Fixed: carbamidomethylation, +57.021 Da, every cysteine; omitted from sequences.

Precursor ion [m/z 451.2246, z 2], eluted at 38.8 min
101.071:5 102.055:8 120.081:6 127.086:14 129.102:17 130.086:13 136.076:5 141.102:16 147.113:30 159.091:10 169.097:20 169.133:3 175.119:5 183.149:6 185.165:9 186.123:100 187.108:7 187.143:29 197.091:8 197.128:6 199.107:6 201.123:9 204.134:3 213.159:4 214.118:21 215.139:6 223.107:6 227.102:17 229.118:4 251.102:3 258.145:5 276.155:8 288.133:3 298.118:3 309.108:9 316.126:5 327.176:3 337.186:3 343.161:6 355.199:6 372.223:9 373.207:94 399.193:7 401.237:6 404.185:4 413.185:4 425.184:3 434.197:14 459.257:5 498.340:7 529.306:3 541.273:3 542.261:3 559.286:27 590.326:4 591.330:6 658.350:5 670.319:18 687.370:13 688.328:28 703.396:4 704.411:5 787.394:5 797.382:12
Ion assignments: 102.055: imm E, 129.102: y1-18, 130.086: y1-17, 147.113: y1, 159.091: imm W, 186.123: a2, 197.091: b2-17, 199.107: internal PE-28, 201.123: internal VE-28, 214.118: b2, 227.102: internal PE, 229.118: internal VE, 258.145: y2-18, 276.155: y2, 288.133: internal EW-28, 298.118: internal EW-18, 316.126: internal EW, 343.161: b3, 355.199: y3-18, 373.207: y3, 541.273: y4-18, 542.261: y4-17, 559.286: y4, 670.319: y5-18, 688.328: y5, 787.394: y6
Top hit: NVEWPEK
Assignment confidence: high
Molecular formula: C41H60N10O13
Calculated monoisotopic mass: 900.4341 Da
Precursor error: +0.6 ppm
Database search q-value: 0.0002
Protein: Methyltransferase type 11 domain-containing protein (AXG93_1502s1280, A0A176WD37)
Position in protein: 77-83
Neutral mass: 900.435 Da
Order not fixed by the main ion series: none

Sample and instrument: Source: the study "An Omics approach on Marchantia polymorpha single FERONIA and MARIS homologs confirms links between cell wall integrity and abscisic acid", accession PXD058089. Sample from Marchantia polymorpha. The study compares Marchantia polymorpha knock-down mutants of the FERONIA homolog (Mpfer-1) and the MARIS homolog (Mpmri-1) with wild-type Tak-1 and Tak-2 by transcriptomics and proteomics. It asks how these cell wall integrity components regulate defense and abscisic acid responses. Digestion enzyme: trypsin. Spectra were recorded on Q Exactive Plus using HCD fragmentation.